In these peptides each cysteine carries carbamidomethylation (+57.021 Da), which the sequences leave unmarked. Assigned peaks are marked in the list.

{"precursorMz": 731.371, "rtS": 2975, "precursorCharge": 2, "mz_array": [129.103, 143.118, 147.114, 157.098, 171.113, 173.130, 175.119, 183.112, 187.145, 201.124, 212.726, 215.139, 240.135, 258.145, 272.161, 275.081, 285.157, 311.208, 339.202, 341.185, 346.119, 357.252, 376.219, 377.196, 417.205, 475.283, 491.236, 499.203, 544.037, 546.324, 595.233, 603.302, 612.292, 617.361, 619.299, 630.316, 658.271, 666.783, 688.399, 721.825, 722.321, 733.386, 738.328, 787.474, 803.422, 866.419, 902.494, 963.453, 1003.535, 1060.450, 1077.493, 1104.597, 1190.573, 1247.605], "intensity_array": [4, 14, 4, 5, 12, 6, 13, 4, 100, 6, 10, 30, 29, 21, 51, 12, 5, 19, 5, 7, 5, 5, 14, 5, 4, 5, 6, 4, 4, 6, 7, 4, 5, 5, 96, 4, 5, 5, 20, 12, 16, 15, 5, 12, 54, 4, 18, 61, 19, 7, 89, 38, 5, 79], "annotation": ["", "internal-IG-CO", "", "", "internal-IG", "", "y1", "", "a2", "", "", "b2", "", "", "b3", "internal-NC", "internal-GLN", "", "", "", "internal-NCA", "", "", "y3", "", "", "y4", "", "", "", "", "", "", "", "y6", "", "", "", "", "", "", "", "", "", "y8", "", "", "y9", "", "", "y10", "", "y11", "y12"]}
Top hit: TIGLNCALGANAMR
Assignment confidence: very high, 99%
Could also be: none
Modified residues: only the fixed ones
Elemental formula: C59H104N20O19S2
Matched intensity: 64%
Bond coverage: 9 of 13
Precursor neutral mass: 1460.727 Da
Order taken from the database: T1-I2, A7-L8, G9-A10, A12-M13

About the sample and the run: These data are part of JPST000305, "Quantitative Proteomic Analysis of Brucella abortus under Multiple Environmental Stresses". organism=Brucella abortus. Sample conditions: strain: 104-M; material: cells. Cleaved with trypsin. The measurements were made on Q Exactive.